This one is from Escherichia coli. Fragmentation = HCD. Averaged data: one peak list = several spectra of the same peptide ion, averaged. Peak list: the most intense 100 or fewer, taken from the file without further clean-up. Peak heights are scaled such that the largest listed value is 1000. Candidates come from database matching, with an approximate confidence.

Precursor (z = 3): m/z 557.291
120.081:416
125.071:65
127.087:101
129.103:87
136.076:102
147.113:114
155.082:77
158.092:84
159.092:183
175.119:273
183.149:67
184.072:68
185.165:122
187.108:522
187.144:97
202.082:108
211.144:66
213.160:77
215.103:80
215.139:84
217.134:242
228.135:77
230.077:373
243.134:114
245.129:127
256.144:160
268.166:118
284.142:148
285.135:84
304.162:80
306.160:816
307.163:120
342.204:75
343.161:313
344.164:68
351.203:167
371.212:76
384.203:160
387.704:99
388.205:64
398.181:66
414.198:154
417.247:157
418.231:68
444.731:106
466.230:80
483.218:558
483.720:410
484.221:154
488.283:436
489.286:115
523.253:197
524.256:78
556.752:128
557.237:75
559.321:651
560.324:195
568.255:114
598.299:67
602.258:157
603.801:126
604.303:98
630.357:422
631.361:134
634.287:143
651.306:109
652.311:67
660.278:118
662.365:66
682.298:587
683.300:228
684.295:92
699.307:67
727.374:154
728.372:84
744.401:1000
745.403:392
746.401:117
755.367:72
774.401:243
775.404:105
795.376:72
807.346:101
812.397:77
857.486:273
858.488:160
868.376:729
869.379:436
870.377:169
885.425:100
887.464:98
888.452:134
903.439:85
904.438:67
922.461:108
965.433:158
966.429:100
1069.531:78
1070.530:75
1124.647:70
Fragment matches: y1 at 175.12, y2 at 304.16, y3 at 417.25, y4 at 488.28, y5 at 559.32, y6 at 630.36, b2 at 230.08, b3 at 343.16, b4 at 414.20, b6 at 602.26, b7 at 699.31, b8 at 812.40, y1-NH3 at 158.09, y7-H2O at 727.37, b8-NH3 at 795.38, a2 at 202.08, int(GPL) at 268.17, int(LIN[Deamidated]) at 342.20, b3 M+1 at 344.16, y4 M+1 at 489.29, y5 M+1 at 560.32, y6 M+1 at 631.36, y7-H2O M+1 at 728.37
Peptide call: NDIAMGPLIN[Deamidated]AAALER, probability 75% / N[Deamidated]DIAMGPLINAAALER, probability 20%
Species: Escherichia coli